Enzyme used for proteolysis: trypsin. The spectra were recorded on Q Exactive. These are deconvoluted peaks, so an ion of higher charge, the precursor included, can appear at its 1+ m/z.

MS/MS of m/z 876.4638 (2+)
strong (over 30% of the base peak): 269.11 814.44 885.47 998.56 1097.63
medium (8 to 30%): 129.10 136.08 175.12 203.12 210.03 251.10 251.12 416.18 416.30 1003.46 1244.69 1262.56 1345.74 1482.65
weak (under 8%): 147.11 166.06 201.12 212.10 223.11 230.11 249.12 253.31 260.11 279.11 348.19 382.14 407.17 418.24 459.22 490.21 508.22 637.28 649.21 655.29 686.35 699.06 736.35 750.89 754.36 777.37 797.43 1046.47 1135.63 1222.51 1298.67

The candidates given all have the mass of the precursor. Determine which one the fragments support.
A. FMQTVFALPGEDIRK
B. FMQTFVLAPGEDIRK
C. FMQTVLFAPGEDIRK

Select B (FMQTFVLAPGEDIRK).

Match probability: 0.99
Peak labels:
814.44 → y7
998.56 → y9
885.47 → y8
1097.63 → y10
1345.74 → y12
416.30 → y3
1244.69 → y11
129.10 → y1-H2O
251.12 → a2
508.22 → b4
348.19 → int(TFV)
230.11 → int(QT)
490.21 → b4-H2O
279.11 → b2
637.28 → b5-H2O
736.35 → b6-H2O
407.17 → b3
212.10 → int(QT-H2O)
655.29 → b5
260.11 → int(MQ)
147.11 → y1
249.12 → int(TF)
754.36 → b6